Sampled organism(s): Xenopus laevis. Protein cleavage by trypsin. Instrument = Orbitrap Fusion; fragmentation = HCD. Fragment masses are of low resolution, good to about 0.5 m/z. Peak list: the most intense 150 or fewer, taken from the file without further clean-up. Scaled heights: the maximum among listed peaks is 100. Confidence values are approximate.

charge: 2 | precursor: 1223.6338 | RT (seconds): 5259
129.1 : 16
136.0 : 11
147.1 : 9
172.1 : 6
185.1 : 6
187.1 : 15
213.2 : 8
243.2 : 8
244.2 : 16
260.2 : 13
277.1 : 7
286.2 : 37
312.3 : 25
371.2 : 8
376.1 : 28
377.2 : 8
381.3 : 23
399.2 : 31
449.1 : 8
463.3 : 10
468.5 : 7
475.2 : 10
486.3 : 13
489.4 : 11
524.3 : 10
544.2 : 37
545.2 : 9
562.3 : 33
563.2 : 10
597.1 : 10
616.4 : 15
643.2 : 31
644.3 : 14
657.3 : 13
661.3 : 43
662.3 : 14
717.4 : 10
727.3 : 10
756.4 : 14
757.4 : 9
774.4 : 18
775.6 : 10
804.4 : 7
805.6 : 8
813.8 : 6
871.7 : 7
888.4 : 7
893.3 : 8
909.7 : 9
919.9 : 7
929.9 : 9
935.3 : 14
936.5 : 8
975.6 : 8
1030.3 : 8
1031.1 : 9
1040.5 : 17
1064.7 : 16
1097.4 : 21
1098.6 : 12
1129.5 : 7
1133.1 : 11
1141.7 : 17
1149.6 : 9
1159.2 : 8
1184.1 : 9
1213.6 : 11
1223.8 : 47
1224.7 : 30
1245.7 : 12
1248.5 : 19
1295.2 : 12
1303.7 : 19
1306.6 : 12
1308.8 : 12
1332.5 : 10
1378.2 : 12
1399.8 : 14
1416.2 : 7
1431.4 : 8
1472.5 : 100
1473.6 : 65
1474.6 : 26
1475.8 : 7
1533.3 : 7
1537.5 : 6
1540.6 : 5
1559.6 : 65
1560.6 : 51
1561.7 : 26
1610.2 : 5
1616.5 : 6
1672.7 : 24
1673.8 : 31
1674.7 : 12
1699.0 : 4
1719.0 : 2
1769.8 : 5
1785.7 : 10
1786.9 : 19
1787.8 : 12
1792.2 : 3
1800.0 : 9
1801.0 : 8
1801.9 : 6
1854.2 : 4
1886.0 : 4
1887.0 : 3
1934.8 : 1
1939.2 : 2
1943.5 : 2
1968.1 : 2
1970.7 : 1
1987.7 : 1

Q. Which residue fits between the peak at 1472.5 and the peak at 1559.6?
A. The distance between the peaks is 87.1, which fits the residue mass of serine (S), 87.0.

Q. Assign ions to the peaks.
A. 312.3 y2 +HR, 524.3 y4 +LV, 1097.4 y9, 1472.5 y12 +PYD, 1559.6 y13 +S, 1672.7 y14 +L, 1785.7 y15 +I, 893.3 y15++, 187.1 b2 +SV, 286.2 b3 +V, 399.2 b4 +L, 562.3 b5 +Y, 661.3 b6 +V, 774.4 b7 +I, 381.3 b4-H2O, 544.2 b5-H2O, 643.2 b6-H2O, 756.4 b7-H2O, 371.2 a4, 136.0 Y immonium, 545.2 b5-H2O isotope, 563.2 b5 isotope, 644.3 b6-H2O isotope, 662.3 b6 isotope, 775.6 b7 isotope, 1098.6 y9 isotope, 1473.6 y12 isotope, 1560.6 y13 isotope, 1673.8 y14 isotope

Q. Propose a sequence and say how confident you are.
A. SVVLYVILSPYDNEQSDLVHR
How sure: very high
Alternative assignments: none found

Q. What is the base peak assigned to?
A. Identity of m/z 1472.5: y12 - the last 12 residues (PYDNEQSDLVHR), charge 1+.

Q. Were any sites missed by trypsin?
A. The peptide contains none.